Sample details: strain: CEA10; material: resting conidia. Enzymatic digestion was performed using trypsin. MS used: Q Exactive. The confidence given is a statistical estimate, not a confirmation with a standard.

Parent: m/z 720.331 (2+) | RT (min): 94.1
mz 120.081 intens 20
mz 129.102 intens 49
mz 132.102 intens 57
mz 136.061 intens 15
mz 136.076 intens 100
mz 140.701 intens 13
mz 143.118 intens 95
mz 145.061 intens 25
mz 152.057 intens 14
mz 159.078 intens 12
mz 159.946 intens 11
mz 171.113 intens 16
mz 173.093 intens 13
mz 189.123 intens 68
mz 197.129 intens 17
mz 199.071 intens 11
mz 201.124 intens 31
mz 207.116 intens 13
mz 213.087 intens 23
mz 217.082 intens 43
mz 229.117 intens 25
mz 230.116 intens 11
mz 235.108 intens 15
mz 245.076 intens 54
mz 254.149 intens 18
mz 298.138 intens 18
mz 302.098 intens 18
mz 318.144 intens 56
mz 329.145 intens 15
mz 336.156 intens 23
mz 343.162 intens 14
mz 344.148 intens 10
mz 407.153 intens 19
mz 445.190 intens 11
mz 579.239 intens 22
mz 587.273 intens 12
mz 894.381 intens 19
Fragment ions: y1 +I = 132.102, y2 +G = 189.123, b2 +AT = 173.093, b3 +Y = 336.156, b6 +AGD = 579.239, b9 +VTD = 894.381, y2-H2O = 171.113, b3-H2O = 318.144, int. DEG = 302.098, int. AGDV = 343.162, int. DID = 344.148, int. YAGD = 407.153, int. TDID = 445.190, imm. Y = 136.076
Sequence: ATYAGDVTDIDEGI 90%
Modifications: none | Formula: C61H94N14O26 | Theoretical neutral mass: 1438.6464 Da | Bonds covered: 6 of 13 | Protein match: Class I hydrophobin 1 (rodA, P41746) | Protein positions: 68-81 | Specificity: one end was not made by the enzyme | Order not shown by the fragments: A1-T2, A4-D6, V7-D9, I10-E12